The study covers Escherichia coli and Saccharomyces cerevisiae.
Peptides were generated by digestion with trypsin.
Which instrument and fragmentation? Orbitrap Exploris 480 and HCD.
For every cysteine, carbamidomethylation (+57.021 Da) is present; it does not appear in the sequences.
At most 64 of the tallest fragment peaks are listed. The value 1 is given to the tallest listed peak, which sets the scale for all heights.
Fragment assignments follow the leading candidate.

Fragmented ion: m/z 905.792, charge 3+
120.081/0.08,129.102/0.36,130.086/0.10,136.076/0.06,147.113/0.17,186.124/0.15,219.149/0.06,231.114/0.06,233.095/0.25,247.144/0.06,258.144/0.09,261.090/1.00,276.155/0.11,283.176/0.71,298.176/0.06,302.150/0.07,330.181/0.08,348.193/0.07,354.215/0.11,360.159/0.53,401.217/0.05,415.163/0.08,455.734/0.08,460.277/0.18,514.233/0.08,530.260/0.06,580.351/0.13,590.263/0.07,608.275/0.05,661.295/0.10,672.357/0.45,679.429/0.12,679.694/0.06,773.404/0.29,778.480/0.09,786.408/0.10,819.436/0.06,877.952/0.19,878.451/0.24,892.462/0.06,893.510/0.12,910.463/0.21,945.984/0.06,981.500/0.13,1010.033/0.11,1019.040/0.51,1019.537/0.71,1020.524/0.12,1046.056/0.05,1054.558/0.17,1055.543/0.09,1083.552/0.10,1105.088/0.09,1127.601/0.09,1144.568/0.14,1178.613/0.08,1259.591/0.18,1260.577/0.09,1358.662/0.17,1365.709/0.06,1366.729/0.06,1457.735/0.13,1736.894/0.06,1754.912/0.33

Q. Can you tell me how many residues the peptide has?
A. Its length is 25 residues.

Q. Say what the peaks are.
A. y1 at 147.113 | y2 at 276.155 | y4 at 460.277 | y6 at 672.357 | y7 at 773.404 | y8 at 910.463 | y8^2 at 455.734 | y9 at 981.500 | y10 at 1144.568 | y11 at 1259.591 | y12 at 1358.662 | y13 at 1457.735 | y16^2 at 877.952 | y19^2 at 1019.040 | y20^2 at 1054.558 | y21^2 at 1105.088 | y22^2 at 1178.613 | b2 at 261.090 | b3 at 360.159 | b5 at 608.275 | b15^2 at 786.408 | y1-H2O at 129.102 | y1-NH3 at 130.086 | y2-H2O at 258.144 | y16-H2O at 1736.894 | y19-H2O^2 at 1010.033 | b5-H2O at 590.263 | b6-H2O at 661.295 | a2 at 233.095 | int(GK) at 186.124 | int(VF-CO) at 219.149 | int(VF) at 247.144 | int(PGK) at 283.176 | int(PTV) at 298.176 | int(VFT-H2O) at 330.181 | int(VFT) at 348.193 | int(APGK) at 354.215 | F immonium at 120.081 | Y immonium at 136.076 | y16^2 isotope at 878.451 | y19^2 isotope at 1019.537

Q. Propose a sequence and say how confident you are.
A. MEVFTAPGKPTVVVDYAHTPDALEK
Match confidence: very high
Runners-up: none

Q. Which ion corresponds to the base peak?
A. m/z 261.090 is due to b2, that is, the first 2 residues (ME), charge 1+.